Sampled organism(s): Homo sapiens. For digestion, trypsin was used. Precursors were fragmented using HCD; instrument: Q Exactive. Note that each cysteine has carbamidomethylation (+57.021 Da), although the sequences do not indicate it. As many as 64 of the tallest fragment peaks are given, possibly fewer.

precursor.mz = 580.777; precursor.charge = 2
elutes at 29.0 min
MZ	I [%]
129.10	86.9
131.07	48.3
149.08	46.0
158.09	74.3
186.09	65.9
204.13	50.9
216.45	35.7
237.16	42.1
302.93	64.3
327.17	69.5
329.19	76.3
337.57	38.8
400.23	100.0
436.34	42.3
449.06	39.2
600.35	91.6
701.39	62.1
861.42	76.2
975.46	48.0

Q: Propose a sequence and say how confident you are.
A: NANCTTVAPGR
Certainty: 0.99

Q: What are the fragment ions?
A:
a2	158.09
b2	186.09
y3	329.19
y4	400.23
y6	600.35
y7	701.39
y8	861.42
y9	975.46